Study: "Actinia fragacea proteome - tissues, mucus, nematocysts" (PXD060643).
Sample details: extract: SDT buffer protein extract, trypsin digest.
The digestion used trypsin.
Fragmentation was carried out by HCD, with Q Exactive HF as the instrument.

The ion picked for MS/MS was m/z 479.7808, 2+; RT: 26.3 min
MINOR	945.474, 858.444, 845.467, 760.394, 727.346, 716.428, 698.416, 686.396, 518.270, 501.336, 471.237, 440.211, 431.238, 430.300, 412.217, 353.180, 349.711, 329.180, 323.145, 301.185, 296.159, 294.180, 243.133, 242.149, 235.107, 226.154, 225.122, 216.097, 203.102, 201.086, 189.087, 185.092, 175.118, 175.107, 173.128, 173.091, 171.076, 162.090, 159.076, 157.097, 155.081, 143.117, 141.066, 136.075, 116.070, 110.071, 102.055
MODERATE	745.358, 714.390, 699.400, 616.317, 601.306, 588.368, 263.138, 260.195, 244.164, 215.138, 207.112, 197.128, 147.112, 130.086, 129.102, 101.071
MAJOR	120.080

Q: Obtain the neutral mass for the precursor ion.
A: From (m/z − 1.00728) × 2 we get 957.547 Da.

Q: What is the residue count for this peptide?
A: Residues: 9.

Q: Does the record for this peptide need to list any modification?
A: Negative.

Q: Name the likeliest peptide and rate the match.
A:
1. ELQSAGIIK (prob. 99%)

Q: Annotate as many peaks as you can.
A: 101.071: immonium Q, 102.055: a1, 129.102: y1-H2O, 130.086: y1-NH3, 147.112: y1, 215.138: a2, 216.097: int(SAG), 225.122: b2-H2O, 242.149: int(AGI), 243.133: b2, 260.195: y2, 329.180: int(LQS), 349.711: y7-H2O++, 353.180: b3-H2O, 430.300: y4, 440.211: b4-H2O, 501.336: y5, 588.368: y6, 698.416: y7-H2O, 699.400: y7-NH3, 716.428: y7

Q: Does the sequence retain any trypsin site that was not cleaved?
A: No site was missed.